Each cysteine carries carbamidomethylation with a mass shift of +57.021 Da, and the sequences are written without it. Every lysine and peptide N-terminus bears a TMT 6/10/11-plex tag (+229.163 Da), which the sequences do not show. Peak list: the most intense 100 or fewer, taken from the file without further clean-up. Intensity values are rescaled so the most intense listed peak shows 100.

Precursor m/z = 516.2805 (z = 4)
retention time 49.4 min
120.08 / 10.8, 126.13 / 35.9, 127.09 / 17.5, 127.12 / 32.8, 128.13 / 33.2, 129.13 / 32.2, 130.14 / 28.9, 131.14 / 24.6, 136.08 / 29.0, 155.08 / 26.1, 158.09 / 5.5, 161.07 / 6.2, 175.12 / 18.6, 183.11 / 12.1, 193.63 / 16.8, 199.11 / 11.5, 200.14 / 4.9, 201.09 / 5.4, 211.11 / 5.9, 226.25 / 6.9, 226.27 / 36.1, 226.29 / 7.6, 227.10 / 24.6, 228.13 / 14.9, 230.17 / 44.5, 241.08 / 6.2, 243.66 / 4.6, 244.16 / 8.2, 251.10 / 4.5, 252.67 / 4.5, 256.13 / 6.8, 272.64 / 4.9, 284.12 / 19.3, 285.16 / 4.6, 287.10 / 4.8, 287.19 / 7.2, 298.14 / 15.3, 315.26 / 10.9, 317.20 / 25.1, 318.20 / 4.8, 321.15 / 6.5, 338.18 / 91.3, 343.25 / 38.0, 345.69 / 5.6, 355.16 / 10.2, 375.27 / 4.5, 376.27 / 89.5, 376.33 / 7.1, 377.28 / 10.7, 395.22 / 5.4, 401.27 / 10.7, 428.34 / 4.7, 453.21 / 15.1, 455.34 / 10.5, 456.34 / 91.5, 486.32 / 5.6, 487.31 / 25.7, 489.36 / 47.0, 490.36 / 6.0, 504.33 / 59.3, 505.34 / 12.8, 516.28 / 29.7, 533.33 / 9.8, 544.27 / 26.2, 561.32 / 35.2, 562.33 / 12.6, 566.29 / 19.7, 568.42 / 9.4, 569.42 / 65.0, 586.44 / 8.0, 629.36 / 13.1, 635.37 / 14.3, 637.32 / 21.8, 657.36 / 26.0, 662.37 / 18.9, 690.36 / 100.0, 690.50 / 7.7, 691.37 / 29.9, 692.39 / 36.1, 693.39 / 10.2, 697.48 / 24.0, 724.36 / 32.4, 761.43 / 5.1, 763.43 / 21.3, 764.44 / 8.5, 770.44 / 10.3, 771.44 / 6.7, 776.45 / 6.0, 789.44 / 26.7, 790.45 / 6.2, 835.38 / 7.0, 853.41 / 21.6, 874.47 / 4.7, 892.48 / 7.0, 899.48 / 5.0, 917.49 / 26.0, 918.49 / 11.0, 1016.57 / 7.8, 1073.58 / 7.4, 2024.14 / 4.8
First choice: SPFEVQVGPEAGMQK
Reliability: very high, 99%
Mods: only the fixed ones
Elemental formula: C86[13C]8H150N20[15N]2O27S
Explained intensity: 54%
Bonds covered: 13 of 14
From protein: Filamin-B (FLNB, O75369)
Protein's organism: Homo sapiens
Order taken from the database: P2-F3
Peaks accounted for:
120.08 → Imm-F
126.13 → reporter ion
127.12 → reporter ion
128.13 → reporter ion
129.13 → reporter ion
130.14 → reporter ion
131.14 → reporter ion
230.17 → whole tag
244.16 → y2-NH3++
252.67 → y2++
284.12 → int(GPE)
298.14 → int(PEA)
317.20 → b1
318.20 → b1 iso1
338.18 → y4-NH3++
355.16 → int(GPEA)
376.27 → y1
377.28 → y1 iso1
487.31 → y2-NH3
504.33 → y2
505.34 → y2 iso1
516.28 → p++++
533.33 → a3
561.32 → b3
562.33 → b3 iso1
635.37 → y3
662.37 → a4
690.36 → b4
691.37 → b4 iso1
692.39 → y4
693.39 → y4 iso1
763.43 → y5
764.44 → y5 iso1
789.44 → b5
874.47 → y6-H2O
892.48 → y6
899.48 → b6-H2O
917.49 → b6
918.49 → b6 iso1
1016.57 → b7
1073.58 → b8

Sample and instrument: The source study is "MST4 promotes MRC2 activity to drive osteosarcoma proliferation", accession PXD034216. Origin (species): Homo sapiens. Recorded for this sample: strain: SaOS-2; material: osteosarcoma cells; tmt mix: MST4 overexpression and empty vector control, three replicates each. The sample was digested using trypsin. Mass spectrometer: Orbitrap Fusion. Fragmentation method: HCD.